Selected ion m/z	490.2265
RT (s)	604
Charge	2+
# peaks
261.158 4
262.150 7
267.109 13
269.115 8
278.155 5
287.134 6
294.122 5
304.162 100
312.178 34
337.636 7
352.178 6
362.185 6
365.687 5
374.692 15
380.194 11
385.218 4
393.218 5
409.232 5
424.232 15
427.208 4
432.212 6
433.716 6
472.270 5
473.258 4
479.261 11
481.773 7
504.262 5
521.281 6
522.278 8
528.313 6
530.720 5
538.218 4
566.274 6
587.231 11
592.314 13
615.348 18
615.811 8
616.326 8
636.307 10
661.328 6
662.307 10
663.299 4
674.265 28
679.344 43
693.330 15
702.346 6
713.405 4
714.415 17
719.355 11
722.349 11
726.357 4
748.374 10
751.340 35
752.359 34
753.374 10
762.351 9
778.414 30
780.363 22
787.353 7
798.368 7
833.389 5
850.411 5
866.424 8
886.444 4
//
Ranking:
1. EVGRPDGSY (99%)
Modifications: none; Chemical formula: C41H62N12O16; Species: Myxococcus xanthus; Observed mass: 978.438 Da; Termini: one end was not made by the enzyme; Stretches of unproven order: G3-R4, P5-G7, S8-Y9
Peak assignments: {"y2": 269.115, "y5": 538.218, "y7": 751.340, "y8": 850.411, "y8-NH3": 833.389, "b4-H2O": 424.232, "b5-H2O": 521.281, "b6-H2O": 636.307, "b7-H2O": 693.330, "b8-H2O": 780.363}

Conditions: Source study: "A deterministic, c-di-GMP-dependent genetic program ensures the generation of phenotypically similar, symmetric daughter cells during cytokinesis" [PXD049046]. The sample was obtained from Myxococcus xanthus. Sample details: material: cells; treatment: biotin 100 µM and cephalexin 35 µg/ml; time: 4 h; medium: 1% CTT liquid medium; extract: streptavidin enrichment of biotinylated proteins, on-bead tryptic digest. The protease here was trypsin. Precursors were fragmented using HCD; instrument: Orbitrap Exploris 480.